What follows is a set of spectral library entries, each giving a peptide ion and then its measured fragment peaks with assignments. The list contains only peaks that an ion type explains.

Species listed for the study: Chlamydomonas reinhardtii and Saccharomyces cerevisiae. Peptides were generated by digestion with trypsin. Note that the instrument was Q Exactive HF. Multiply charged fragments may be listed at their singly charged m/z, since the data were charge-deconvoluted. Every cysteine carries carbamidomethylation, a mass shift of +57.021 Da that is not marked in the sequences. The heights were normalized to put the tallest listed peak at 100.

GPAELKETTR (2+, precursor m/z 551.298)
84.045|4%(imm E-H2O) 84.081|19%(imm K-NH3)
86.097|10%(imm L/I) 102.055|5%(imm E)
112.088|3%(imm R-NH3) 127.087|22%(a2)
141.102|2%(internal-PA-CO) 155.082|26%(b2)
158.093|3%(y1-NH3) 169.099|4%(internal-PA)
175.119|23%(y1) 198.125|5%(a3)
208.109|4%(b3-H2O) 226.119|19%(b3)
276.167|3%(y2) 298.142|6%(internal-PAE)
327.170|4%(a4) 337.153|3%(b4-H2O)
355.161|10%(b4) 377.213|8%(y3)
440.254|5%(a5) 468.247|4%(b5)
506.257|26%(y4) 634.354|35%(y5)
747.438|30%(y6) 858.477|10%(y7-H2O)
876.477|13%(y7) 947.518|11%(y8)
1044.575|15%(y9) 1101.595|100%(precursor)
How sure: high

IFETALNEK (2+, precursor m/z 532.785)
84.081|8%(imm K-NH3) 86.097|100%(imm L/I)
102.055|5%(imm E) 120.081|82%(imm F)
129.103|17%(y1-H2O) 130.087|7%(y1-NH3)
147.113|15%(y1) 233.165|49%(a2)
243.146|26%(b2-H2O) 261.160|16%(b2)
302.136|4%(internal-ETA) 373.173|6%(y3-NH3)
390.198|20%(b3) 503.280|10%(y4)
574.321|8%(y5) 675.368|19%(b6)
786.398|7%(y7-H2O) 804.410|24%(y7)
951.480|12%(y8)
How sure: high

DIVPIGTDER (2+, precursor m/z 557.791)
84.045|4%(imm E-H2O) 86.097|67%(imm L/I)
102.055|6%(imm E) 143.118|6%(internal-IG-CO)
158.093|3%(y1-NH3) 169.134|7%(internal-VP-CO)
171.113|4%(internal-IG) 175.119|20%(y1)
183.149|21%(internal-PI-CO) 197.129|7%(internal-VP)
201.124|52%(a2) 211.144|9%(internal-PI)
229.118|55%(b2) 328.188|4%(b3)
484.242|4%(internal-PIGTD) 577.258|26%(y5)
690.346|11%(y6) 769.384|5%(y7-H2O)
787.396|100%(y7)
How sure: high

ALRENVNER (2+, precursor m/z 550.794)
86.097|44%(imm L/I) 102.055|13%(imm E)
112.087|19%(imm R-NH3) 157.134|47%(a2)
158.093|13%(y1-NH3) 175.119|100%(y1)
185.128|14%(b2) 401.180|14%(y3-NH3)
418.208|21%(y3) 631.314|14%(y5)
683.383|14%(b6) 760.361|27%(y6)
797.436|16%(b7) 899.433|23%(y7-NH3)
926.478|25%(b8)
How sure: high

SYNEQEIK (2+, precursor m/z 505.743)
84.045|2%(imm E-H2O) 84.081|8%(imm K-NH3)
86.097|22%(imm L/I) 87.056|10%(imm N)
101.071|3%(imm Q) 129.102|13%(y1-H2O)
130.086|8%(y1-NH3) 136.076|20%(imm Y)
147.113|16%(y1) 216.098|2%(internal-NE-CO)
223.108|100%(a2) 240.098|3%(internal-EQ-H2O)
244.092|3%(internal-NE) 251.103|9%(b2)
258.109|4%(internal-EQ) 260.197|6%(y2)
371.234|3%(y3-H2O) 389.240|2%(y3)
500.273|2%(y4-NH3) 501.193|11%(internal-NEQE)
517.299|5%(y4) 628.332|2%(y5-H2O)
646.338|6%(y5) 743.360|5%(y6-NH3)
760.385|27%(y6)
How sure: high

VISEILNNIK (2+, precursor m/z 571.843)
84.081|6%(imm K-NH3) 86.097|62%(imm L/I)
102.055|2%(imm E) 129.102|20%(y1-H2O)
130.087|3%(y1-NH3) 147.113|7%(y1)
173.129|3%(internal-IS-CO) 185.165|100%(a2)
189.087|5%(internal-SE-CO) 199.181|7%(internal-IL-CO)
201.124|5%(internal-IS) 213.160|28%(b2)
217.082|8%(internal-SE) 227.176|4%(internal-IL)
228.134|3%(internal-LN) 229.094|3%(internal-NN)
260.196|2%(y2) 300.190|4%(b3)
330.166|10%(internal-ISE) 342.176|6%(internal-LNN)
357.214|3%(y3-NH3) 374.241|6%(y3)
411.225|2%(b4-H2O) 429.232|2%(b4)
443.249|2%(internal-ISEI) 455.263|3%(internal-ILNN)
471.256|5%(y4-NH3) 488.282|14%(y4)
601.368|15%(y5) 714.451|13%(y6)
843.494|5%(y7) 930.527|57%(y8)
1043.613|3%(y9)
How sure: high